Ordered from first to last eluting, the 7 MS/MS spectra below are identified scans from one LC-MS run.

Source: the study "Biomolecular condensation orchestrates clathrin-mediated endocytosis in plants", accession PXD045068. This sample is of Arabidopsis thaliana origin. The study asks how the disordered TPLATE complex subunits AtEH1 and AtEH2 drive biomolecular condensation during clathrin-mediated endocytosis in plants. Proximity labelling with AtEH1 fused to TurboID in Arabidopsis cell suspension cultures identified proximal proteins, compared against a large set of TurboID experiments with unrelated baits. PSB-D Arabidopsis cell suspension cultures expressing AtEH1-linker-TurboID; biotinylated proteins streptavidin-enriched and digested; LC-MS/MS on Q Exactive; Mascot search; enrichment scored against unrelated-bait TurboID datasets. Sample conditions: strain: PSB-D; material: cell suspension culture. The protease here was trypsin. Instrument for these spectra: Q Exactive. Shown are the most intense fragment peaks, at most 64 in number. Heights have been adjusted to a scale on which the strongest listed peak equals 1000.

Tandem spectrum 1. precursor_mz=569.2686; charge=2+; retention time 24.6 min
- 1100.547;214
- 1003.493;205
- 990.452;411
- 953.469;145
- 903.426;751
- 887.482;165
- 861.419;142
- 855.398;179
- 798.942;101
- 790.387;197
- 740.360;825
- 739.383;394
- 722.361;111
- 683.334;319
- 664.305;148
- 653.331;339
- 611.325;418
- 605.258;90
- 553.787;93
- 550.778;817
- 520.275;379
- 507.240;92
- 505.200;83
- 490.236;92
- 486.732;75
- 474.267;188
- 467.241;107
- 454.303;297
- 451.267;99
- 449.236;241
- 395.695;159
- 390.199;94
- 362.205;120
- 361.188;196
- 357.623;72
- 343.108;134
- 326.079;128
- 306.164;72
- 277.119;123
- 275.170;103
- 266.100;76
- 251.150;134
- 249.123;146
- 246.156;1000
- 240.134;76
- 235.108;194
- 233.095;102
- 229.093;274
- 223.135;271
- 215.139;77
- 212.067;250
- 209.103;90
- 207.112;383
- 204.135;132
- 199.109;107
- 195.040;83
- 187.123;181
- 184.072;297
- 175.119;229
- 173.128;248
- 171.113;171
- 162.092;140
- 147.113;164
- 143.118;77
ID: FSYGYASSAGK
Confidence: 90%
PTMs: none
Calculated monoisotopic mass: 1136.5138 Da
Peaks accounted for:
y1 147.113
y2 204.135
a2 207.112
b2 235.108
y3 275.170
y4 362.205
y5 449.236
y10-18^2 486.732
y6 520.275
y7 683.334
y8 740.360
y9 903.426
y10 990.452

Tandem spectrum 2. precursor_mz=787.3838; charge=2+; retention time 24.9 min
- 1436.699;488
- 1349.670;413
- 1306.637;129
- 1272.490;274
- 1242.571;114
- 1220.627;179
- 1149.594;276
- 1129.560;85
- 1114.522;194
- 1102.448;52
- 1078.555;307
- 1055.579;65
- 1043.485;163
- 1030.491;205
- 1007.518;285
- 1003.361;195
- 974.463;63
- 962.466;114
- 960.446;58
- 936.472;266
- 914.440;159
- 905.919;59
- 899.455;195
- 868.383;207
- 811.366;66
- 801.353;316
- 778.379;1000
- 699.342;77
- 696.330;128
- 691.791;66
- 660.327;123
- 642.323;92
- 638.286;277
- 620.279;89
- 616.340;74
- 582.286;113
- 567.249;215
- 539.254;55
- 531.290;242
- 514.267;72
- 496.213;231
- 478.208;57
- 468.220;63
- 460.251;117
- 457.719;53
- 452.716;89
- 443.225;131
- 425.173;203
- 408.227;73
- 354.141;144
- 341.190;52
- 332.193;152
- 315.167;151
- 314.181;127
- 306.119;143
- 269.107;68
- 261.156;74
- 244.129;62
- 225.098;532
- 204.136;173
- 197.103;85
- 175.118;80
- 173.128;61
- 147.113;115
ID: HSEAAAAYIEAQQGK
Confidence: 99%
PTMs: none
Calculated monoisotopic mass: 1572.7532 Da
Peaks accounted for:
y1 147.113
a2 197.103
y2 204.136
b2 225.098
y3-18 314.181
y3-17 315.167
y3 332.193
b3 354.141
b4 425.173
y4-17 443.225
b9^2 457.719
y4 460.251
a5 468.220
b5-18 478.208
b5 496.213
y5-17 514.267
y5 531.290
a6 539.254
b6 567.249
b7-18 620.279
b7 638.286
y6-18 642.323
y6 660.327
p-18^2 778.379
b8 801.353
b9 914.440
y8 936.472
y9 1007.518
b10 1043.485
y10 1078.555
b11 1114.522
y11 1149.594
y12 1220.627
b12 1242.571
y13 1349.670
y14 1436.699

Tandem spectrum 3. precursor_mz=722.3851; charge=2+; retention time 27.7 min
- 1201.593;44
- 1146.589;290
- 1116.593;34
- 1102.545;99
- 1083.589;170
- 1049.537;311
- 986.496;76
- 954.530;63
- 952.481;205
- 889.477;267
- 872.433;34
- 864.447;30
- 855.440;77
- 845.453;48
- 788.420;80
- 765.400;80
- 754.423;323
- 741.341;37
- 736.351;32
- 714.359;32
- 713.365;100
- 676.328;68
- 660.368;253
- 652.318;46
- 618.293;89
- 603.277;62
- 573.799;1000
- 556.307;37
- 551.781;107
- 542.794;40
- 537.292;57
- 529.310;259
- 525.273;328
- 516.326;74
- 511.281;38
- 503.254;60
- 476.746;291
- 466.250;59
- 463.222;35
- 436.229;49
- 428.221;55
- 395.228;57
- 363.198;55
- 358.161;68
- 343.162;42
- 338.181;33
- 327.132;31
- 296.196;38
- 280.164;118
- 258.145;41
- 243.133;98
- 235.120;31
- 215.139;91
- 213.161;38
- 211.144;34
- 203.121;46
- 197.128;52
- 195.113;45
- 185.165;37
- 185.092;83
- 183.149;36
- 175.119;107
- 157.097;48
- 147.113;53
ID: SPLPPPPNDPVASR
Confidence: 99%
PTMs: none
Calculated monoisotopic mass: 1442.7518 Da
Source protein: Uncharacterized protein At1g03900 (At1g03900, Q681Q7)
Peaks accounted for:
a2 157.097
y1 175.119
int. PL-28 183.149
b2 185.092
int. PP 195.113
int. PV 197.128
int. PL 211.144
int. VAS 258.145
b3-18 280.164
int. PND 327.132
b4 395.228
y8^2 428.221
y9^2 476.746
y10^2 525.273
y5 529.310
y11^2 573.799
int. PPPPND 618.293
y8 855.440
y9 952.481
y10 1049.537
y11 1146.589
Likely interfering peptide: LGASNITQPSLSTR/2 at m/z 722.89, with y3 363.198, b6 556.307, y6 660.368, y8 889.477

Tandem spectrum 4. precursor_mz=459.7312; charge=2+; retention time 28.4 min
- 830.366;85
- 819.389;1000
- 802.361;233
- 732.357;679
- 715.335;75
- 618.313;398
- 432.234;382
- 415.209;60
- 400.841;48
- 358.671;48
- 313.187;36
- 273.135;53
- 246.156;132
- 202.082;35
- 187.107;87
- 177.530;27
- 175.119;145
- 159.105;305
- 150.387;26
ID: VSNWWAR
Confidence: 99%
PTMs: none
Calculated monoisotopic mass: 917.4508 Da
Peaks accounted for:
y1 175.119
b2 187.107
int. SN 202.082
y2 246.156
y3-17 415.209
y3 432.234
y4 618.313
y5-17 715.335
y5 732.357
y6-17 802.361
y6 819.389

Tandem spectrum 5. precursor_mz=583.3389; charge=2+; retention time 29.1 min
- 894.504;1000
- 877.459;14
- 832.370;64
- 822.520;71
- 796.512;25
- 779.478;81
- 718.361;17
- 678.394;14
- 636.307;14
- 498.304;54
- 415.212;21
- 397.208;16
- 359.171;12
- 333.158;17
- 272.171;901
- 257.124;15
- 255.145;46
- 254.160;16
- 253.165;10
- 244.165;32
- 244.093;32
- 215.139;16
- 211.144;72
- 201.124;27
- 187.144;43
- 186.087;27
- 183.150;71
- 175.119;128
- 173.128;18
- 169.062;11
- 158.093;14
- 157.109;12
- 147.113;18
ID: DLLRPLADPR
Confidence: 90%
PTMs: none
Calculated monoisotopic mass: 1164.6615 Da
Peaks accounted for:
y1-18 157.109
y1-17 158.093
y1 175.119
int. PL-28 183.150
a2 201.124
int. PL 211.144
y2-18 254.160
y2-17 255.145
y2 272.171
int. PLAD 397.208
b4 498.304
b7 779.478
b8 894.504

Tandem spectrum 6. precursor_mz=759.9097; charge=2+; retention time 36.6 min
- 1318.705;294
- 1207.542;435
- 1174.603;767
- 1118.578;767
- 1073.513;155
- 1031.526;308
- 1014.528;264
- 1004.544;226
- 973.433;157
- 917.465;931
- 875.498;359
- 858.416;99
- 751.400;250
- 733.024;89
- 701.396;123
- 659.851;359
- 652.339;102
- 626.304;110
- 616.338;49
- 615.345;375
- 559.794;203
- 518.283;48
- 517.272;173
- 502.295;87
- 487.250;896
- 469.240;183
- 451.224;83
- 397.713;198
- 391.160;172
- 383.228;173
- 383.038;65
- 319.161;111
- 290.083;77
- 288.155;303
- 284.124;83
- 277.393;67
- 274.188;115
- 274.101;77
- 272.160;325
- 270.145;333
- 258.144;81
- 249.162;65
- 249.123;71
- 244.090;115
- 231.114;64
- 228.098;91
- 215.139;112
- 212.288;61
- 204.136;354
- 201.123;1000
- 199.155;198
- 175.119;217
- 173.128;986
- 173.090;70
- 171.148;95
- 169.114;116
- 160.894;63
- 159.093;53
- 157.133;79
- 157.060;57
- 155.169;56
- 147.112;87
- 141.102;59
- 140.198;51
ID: SLSINEFLKPADGK
Confidence: 99%
PTMs: none
Calculated monoisotopic mass: 1517.8090 Da
Peaks accounted for:
y1 147.112
a2 173.128
b2 201.123
y2 204.136
int. NE 244.090
b3-18 270.145
int. PAD 284.124
b3 288.155
y3 319.161
b4-18 383.228
int. NEF 391.160
y5-18 469.240
y5 487.250
y10^2 559.794
y6 615.345
y11^2 616.338
b6-18 626.304
y12^2 659.851
p-17^2 751.400
y8 875.498
y9 1004.544
y10 1118.578
y12 1318.705

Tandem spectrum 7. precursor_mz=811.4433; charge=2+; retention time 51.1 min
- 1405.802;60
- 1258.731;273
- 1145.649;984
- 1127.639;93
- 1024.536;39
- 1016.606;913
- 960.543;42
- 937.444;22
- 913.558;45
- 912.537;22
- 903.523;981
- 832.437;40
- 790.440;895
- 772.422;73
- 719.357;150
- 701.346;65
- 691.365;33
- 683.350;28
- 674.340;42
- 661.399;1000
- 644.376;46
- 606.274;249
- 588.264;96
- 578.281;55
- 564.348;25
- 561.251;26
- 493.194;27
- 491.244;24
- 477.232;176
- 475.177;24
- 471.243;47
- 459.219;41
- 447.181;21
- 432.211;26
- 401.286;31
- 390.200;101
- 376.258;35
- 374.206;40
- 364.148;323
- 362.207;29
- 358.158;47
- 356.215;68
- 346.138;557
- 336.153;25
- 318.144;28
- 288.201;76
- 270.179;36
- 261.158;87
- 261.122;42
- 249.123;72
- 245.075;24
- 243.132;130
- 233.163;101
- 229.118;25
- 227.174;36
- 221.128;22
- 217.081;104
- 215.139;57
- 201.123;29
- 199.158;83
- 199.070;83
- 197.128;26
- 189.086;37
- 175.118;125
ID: DTFLELLEPYILR
Confidence: 99%
PTMs: none
Calculated monoisotopic mass: 1620.8763 Da
Peaks accounted for:
y1 175.118
a2 189.086
b2-18 199.070
int. LE-28 215.139
b2 217.081
int. TF-28 221.128
int. LL 227.174
int. FL-28 233.163
int. LE 243.132
int. TF 249.123
int. PY 261.122
int. FL 261.158
y2 288.201
a3 336.153
b3-18 346.138
int. LEL 356.215
int. TFL 362.207
b3 364.148
int. PYI 374.206
int. FLE 390.200
y3 401.286
b4-18 459.219
b4 477.232
int. TFLE 491.244
y4 564.348
a5 578.281
b5-18 588.264
b5 606.274
y5-17 644.376
y5 661.399
a6 691.365
b6-18 701.346
b6 719.357
y6 790.440
b7 832.437
y7 903.523
y8 1016.606
y9-18 1127.639
y9 1145.649
y10 1258.731
y11 1405.802